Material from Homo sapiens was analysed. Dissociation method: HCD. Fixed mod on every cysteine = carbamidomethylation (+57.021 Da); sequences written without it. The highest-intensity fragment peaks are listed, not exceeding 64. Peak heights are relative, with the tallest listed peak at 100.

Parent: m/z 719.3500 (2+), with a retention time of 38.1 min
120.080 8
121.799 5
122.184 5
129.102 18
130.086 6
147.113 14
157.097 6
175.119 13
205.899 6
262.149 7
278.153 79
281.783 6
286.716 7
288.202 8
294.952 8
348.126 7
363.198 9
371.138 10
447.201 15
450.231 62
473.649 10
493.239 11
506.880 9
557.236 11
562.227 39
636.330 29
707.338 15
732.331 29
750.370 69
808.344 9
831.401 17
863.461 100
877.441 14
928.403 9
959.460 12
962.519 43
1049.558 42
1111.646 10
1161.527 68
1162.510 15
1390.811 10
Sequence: M(ox)GPSSVINSVSTSR, probable, 90%
Molecular formula: C57H100N18O23S; Calculated mass: 1436.6929 Da; Precursor mass error: -5.2 ppm; Protein: Transcription factor AP-4 (TFAP4, Q01664); Position in protein: 253-266; Neutral mass: 1436.685 Da; Order not shown by the fragments: M1-S4, S9-V10
Ions assigned: 175.12 y(1); 262.15 y(2); 363.20 y(3); 450.23 y(4); 636.33 y(6); 750.37 y(7); 863.46 y(8); 962.52 y(9); 1049.56 y(10); 371.14 b(4)-H2O; 557.24 b(6)-H2O